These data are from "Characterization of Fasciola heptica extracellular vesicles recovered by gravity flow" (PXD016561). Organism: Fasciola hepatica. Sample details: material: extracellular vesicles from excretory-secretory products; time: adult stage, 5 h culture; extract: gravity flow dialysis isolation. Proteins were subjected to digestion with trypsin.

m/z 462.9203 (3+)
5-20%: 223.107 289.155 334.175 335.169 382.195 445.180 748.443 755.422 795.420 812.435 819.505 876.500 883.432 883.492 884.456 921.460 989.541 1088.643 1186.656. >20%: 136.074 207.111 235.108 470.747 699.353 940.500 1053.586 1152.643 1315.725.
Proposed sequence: AYVLGALYM(ox)NKK
P(correct): 99%
Lower-ranked matches: none found
Cleavages seen: 6 of 11
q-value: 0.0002
Protein: Uncharacterized protein (D915_008270, A0A4E0R3L8)
Species: Fasciola hepatica
Observed mass: 1385.739 Da
Order not fixed by the main ion series: G5-A6, Y8-K12
Peak assignments: 699.353 y5, 812.435 y6, 940.500 y8, 470.747 y8^2+, 1053.586 y9, 1152.643 y10, 1315.725 y11, 235.108 b2, 334.175 b3, 795.420 y6-NH3, 876.500 y8-CH4SO, 1088.643 y10-CH4SO, 207.111 a2, 136.074 immonium Y